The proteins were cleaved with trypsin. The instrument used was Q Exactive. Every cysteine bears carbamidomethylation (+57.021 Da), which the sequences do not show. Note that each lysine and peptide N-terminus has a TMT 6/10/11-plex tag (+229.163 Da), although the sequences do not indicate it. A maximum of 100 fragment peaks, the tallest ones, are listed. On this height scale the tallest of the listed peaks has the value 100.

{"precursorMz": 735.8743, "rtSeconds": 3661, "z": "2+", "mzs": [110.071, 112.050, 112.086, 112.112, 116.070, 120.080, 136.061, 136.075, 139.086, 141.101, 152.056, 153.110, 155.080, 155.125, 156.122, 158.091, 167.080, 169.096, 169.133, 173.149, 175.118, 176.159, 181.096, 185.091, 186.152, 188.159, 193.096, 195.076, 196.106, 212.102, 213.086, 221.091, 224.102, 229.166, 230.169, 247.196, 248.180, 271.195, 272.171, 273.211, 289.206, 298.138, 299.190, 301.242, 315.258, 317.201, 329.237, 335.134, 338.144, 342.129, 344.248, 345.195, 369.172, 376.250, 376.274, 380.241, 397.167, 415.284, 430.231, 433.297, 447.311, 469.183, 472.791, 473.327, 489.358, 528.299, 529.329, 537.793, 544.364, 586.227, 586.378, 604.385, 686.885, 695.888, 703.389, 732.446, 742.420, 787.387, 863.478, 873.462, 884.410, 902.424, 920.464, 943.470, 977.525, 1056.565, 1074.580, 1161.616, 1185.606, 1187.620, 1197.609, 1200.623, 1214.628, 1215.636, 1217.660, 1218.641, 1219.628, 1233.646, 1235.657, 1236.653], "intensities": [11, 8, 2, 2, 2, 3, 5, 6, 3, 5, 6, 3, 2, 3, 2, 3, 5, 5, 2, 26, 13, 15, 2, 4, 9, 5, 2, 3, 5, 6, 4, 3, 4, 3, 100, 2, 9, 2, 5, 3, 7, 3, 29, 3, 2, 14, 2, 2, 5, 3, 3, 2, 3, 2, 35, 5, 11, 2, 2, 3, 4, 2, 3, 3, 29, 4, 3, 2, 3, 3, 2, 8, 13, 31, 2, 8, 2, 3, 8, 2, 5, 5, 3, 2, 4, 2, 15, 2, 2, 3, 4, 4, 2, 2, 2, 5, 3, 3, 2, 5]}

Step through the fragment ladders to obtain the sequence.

At charge 2+, a precursor m/z of 735.8743 gives a neutral mass of 1469.734 Da.

The y ladder begins at 19.018 (water plus a proton) and is read from the C-terminus:
y1 376.274: +357.256 = K(+229.16)
y2 489.358: +113.084 = L/I
y3 604.385: +115.027 = D
y4 732.446: +128.061 = Q
y5 863.478: +131.032 = M
y6 977.525: +114.047 = N
y7 1074.580: +97.055 = P
MH+ - last y ion: 396.16 = S(+79.97) with the terminal +229.16

The peptide that matches is S(ph)PNMQDLK, with a calculated mass of 1469.736 Da. Note that the steps do not separate L from I.

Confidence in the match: 0.99
Peaks accounted for: cleaved tag 230.169, a1 369.172, y1 376.274, b1 397.167, y2 489.358, y7^2 537.793, int. PNMQD 586.227, y3-18 586.378, y3 604.385, precursor-98^2 686.885, y4 732.446, y5 863.478, b6-98 884.410, y6 977.525, y7-18 1056.565, y7 1074.580